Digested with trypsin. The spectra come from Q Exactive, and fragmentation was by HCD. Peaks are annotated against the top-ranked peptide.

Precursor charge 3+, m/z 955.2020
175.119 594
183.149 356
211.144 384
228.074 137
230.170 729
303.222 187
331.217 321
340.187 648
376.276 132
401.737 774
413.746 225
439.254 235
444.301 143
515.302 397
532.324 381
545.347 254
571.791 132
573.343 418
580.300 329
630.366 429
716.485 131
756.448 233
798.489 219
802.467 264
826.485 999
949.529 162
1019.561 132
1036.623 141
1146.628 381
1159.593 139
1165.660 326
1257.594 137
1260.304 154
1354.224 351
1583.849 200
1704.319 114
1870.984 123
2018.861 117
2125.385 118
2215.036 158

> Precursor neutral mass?
Evaluating 3 × (m/z − 1.00728) gives 2862.584 Da.

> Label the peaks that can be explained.
y1 = 175.119, int. PL-28 = 183.149, int. PL = 211.144, tag ion = 230.170, a1 = 303.222, b1 = 331.217, int. PLE = 340.187, y6^2+ = 401.737, int. VPLE = 439.254, b2 = 444.301, y4-17 = 515.302, y4 = 532.324, a3 = 545.347, y9-17^2+ = 571.791, b3 = 573.343, y9^2+ = 580.300, b4 = 630.366, a6 = 798.489, y6 = 802.467, b6 = 826.485, p-17^3+ = 949.529, y17^2+ = 1019.561, b8 = 1036.623, y9 = 1159.593, b9 = 1165.660, y10-17 = 1257.594

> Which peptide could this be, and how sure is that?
{"[+229.1629]-TLEGPVPLEVIVIDQNDNRPIFR": "confident, 99%"}

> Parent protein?
Cadherin-13 (CDH13, G1TL92), residues 224 to 246.

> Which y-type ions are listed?
y1, y4, y6, y9 and y17.

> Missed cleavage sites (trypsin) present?
None.

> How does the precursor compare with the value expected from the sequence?
Calc. m/z 955.2008, error +1.2 ppm.